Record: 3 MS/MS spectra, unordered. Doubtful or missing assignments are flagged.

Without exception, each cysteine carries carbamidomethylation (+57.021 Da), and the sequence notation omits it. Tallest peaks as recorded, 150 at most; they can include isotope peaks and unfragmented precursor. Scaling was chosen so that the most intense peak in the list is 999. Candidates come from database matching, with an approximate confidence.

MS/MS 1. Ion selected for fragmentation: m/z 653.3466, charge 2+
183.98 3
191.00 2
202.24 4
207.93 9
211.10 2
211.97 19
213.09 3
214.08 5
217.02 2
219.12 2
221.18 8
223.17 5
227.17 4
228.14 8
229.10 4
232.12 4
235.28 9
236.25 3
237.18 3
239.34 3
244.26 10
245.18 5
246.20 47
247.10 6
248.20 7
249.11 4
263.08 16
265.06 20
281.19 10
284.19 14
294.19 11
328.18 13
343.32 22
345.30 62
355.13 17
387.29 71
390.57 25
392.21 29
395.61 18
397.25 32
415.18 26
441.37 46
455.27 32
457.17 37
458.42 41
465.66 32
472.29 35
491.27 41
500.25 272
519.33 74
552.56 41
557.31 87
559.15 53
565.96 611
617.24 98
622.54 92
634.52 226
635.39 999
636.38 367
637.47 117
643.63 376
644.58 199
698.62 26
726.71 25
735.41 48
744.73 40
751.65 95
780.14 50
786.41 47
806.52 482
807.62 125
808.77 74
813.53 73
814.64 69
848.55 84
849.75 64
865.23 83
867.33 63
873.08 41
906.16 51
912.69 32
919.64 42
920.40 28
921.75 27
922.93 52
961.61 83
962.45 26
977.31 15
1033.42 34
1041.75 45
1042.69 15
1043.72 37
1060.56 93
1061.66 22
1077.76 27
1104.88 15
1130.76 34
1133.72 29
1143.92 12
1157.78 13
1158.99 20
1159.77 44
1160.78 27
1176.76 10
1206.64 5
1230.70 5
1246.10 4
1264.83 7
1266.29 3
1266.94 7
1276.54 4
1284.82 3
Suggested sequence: (fo)-M(ox)PNIYNALVVK (90%)
Molecular formula: C59H96N14O17S
Explained peaks:
mz,ion
635.39,a5
565.96,y10++
806.52,y7
643.63,y6
500.25,b4
807.62,y7 iso1
1060.56,b9
848.55,b7
961.61,b8
387.29,b3
345.30,y3
246.20,y2
441.37,y4-NH3
1159.77,b10
919.64,y8
458.42,y4
1043.72,b9-NH3
472.29,a4
1130.76,y10
1160.78,b10 iso1
962.45,b8 iso1
1061.66,b9 iso1

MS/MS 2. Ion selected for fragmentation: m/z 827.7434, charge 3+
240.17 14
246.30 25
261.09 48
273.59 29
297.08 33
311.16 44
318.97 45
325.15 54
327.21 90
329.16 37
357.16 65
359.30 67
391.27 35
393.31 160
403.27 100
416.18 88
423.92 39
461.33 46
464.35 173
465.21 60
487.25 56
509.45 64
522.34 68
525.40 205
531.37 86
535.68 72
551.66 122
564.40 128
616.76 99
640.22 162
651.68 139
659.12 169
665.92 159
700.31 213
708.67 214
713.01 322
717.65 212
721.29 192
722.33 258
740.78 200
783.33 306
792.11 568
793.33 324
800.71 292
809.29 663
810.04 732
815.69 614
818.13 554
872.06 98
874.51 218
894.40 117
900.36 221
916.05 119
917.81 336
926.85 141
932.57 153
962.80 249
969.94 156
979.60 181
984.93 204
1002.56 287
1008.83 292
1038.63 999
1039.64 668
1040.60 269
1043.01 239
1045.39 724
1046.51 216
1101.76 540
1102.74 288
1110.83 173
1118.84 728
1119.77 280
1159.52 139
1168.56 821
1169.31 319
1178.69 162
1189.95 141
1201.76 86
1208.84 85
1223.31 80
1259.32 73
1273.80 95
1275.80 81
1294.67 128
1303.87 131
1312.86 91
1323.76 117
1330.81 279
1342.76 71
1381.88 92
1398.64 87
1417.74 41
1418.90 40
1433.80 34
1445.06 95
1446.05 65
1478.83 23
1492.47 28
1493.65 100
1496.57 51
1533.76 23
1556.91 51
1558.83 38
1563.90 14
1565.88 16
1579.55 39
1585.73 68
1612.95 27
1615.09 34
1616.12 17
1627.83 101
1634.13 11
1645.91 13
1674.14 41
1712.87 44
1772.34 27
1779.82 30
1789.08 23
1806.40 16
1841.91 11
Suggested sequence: VLVNVDSFGAVGDGISDDT(fo)QAFVK (60%); or VLVNVDSFGAVGDGIS(fo)DDTQAFVK (25%)
Localization is not certain.
Explained peaks under the best match:
mz,ion
1038.63,y9
1168.56,b23++
1118.84,b22++
1045.39,b21++
1039.64,y9 iso1
1101.76,b11
1102.74,b11 iso1
1002.56,b10
1330.81,b14
874.51,b8
525.40,b5
740.78,y14++
721.29,y6
464.35,y4
393.31,y3
665.92,b14++
551.66,b11++
1323.76,y12
1627.83,b17-H2O
872.06,b18-H2O++
1273.80,b13
1312.86,b14-H2O
1208.84,y11
465.21,y4 iso1
297.08,y5++
246.30,y2
1645.91,b17
1841.91,y18

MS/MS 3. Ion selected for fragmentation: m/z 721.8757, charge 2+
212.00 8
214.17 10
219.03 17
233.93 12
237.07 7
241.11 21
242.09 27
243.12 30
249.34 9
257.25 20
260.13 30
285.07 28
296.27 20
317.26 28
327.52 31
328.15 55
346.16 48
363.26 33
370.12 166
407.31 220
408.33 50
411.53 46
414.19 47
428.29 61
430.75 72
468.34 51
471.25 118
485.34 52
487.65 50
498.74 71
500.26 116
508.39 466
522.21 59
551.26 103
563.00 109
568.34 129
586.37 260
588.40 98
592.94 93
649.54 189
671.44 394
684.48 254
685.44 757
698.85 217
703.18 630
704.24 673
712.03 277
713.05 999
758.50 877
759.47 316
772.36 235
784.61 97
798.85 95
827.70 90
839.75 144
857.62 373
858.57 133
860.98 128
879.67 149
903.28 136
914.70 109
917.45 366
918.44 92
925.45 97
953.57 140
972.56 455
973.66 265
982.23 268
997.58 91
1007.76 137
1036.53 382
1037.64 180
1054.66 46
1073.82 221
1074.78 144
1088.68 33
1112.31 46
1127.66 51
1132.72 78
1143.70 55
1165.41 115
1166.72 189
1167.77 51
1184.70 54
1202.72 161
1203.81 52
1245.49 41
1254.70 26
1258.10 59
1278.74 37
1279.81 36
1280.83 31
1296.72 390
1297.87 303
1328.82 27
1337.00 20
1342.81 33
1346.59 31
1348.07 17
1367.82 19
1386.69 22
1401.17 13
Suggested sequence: (fo)-VIETDVSYTFIK (90%)
Molecular formula: C67H103N13O22
Explained peaks:
mz,ion
713.05,parent-H2O++
758.50,y6
685.44,b6
508.39,y4
972.56,y8
671.44,y5
1296.72,b11
1036.53,b9
857.62,y7
917.45,b8-H2O
759.47,y6 iso1
1297.87,b11 iso1
973.66,y8 iso1
586.37,b5
772.36,b7
407.31,y3
649.54,y11-H2O++
1037.64,b9 iso1
370.12,b3
1202.72,y10
858.57,y7 iso1
568.34,b5-H2O
471.25,b4
918.44,b8-H2O iso1
1184.70,y10-H2O
1203.81,y10 iso1
408.33,y3 iso1
1278.74,b11-H2O
1279.81,b11-H2O iso1
260.13,y2
241.11,b2

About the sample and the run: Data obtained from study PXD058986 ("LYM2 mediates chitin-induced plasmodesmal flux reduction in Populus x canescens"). Sample from Populus tremula x Populus alba. Sample details: strain: INRA 717-1B4; material: leaf; extract: chitin bead affinity pull-down, SDS-PAGE gel slice in-gel tryptic digest. The protease used was trypsin. MS used: LTQ Orbitrap Velos. Low-resolution MS/MS; allow 0.5 m/z on fragment masses.